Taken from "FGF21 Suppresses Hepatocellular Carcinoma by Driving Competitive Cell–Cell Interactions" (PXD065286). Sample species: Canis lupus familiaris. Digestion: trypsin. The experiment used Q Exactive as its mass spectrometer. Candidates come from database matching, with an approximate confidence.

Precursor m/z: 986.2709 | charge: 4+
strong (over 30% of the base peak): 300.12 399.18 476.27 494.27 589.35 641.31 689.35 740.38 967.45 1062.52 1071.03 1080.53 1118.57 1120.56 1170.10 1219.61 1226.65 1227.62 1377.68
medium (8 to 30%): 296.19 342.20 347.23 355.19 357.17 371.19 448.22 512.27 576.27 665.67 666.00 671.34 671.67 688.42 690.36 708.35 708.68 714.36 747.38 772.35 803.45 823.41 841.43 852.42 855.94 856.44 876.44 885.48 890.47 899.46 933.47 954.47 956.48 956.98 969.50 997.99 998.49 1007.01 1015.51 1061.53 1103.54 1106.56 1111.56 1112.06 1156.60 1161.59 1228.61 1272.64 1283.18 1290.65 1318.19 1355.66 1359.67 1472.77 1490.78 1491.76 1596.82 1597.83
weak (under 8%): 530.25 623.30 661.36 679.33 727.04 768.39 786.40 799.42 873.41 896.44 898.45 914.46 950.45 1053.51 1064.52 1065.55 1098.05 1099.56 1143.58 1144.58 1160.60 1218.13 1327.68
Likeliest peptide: GFKDQIYDIFQKLNSNTQVVLLSATMPSDVLEVTK (99%)
Formula: C177H285N43O56S
Share of listed intensity explained: 71%
Backbone bonds with an ion: 25 of 34
Precursor neutral mass: 3941.054 Da
Interpreted peaks: 300.12 (internal PSD) | 342.20 (internal VLE) | 347.23 (y3) | 357.17 (internal DQI) | 399.18 (internal PSDV) | 448.22 (b4) | 476.27 (y4) | 494.27 (y9^2) | 512.27 (internal PSDVL) | 576.27 (b5) | 589.35 (y5) | 641.31 (internal PSDVLE) | 671.34 (b6-H2O) | 671.67 (b17^3) | 688.42 (y6) | 689.35 (y13^2) | 714.36 (b18^3) | 747.38 (b19^3) | 803.45 (y7) | 852.42 (b7) | 855.94 (b14^2) | 856.44 (b14^2 13C) | 890.47 (y8) | 899.46 (b15^2) | 956.48 (b16^2) | 956.98 (b16^2 13C) | 967.45 (b8) | 997.99 (b17-H2O^2) | 998.49 (b17-NH3^2) | 1007.01 (b17^2) | 1062.52 (b9-H2O) | 1071.03 (b18^2) | 1080.53 (b9) | 1111.56 (b19-H2O^2) | 1112.06 (b19-NH3^2) | 1118.57 (y10) | 1120.56 (b19^2) | 1161.59 (b20-NH3^2) | 1170.10 (b20^2) | 1218.13 (b21-NH3^2) | 1219.61 (y11) | 1226.65 (b21^2) | 1272.64 (y12-H2O) | 1283.18 (b22^2) | 1290.65 (y12) | 1318.19 (b23-NH3^2) | 1355.66 (b11) | 1359.67 (y13-H2O) | 1377.68 (y13) | 1472.77 (y14-H2O) | 1490.78 (y14)